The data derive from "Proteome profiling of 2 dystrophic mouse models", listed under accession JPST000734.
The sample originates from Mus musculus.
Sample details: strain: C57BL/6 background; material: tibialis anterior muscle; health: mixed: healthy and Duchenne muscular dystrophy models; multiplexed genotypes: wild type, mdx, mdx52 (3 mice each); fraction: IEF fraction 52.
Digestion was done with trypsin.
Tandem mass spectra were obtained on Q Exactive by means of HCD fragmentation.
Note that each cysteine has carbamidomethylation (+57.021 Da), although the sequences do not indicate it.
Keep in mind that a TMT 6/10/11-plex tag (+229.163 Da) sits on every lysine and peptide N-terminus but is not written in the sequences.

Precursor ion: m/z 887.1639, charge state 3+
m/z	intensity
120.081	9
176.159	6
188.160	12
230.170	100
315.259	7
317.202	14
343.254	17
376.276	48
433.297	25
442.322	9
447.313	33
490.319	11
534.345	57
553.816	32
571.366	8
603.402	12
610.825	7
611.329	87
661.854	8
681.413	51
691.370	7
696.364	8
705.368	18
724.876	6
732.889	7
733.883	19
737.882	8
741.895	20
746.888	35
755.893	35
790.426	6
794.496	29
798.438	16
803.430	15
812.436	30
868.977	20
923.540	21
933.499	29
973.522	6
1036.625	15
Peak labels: 376.276 -> y1 +K, 447.313 -> y2 +A, 534.345 -> y3 +S, 681.413 -> y4 +F, 794.496 -> y5 +L, 923.540 -> y6 +E, 1036.625 -> y7 +L, 317.202 -> b1 +S, 553.816 -> b5²⁺, 611.329 -> b6²⁺ +D, 661.854 -> b7²⁺ +T, 705.368 -> b8²⁺ +S, 755.893 -> b9²⁺ +T, 812.436 -> b10²⁺ +I, 868.977 -> b11²⁺ +L, 933.499 -> b12²⁺ +E, 696.364 -> b8-H2O²⁺, 746.888 -> b9-H2O²⁺, 803.430 -> b10-H2O²⁺, 790.426 -> internal-VW[Dioxidation]KD, 120.081 -> imm. F, 230.170 -> whole tag
Top hit: SVW[Dioxidation]KDDTSTILELFSAK, highly likely
Calculated monoisotopic mass: 2658.4725 Da; Intensity explained: 78%; Bond coverage: 13 of 16; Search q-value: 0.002; Organism: Mus musculus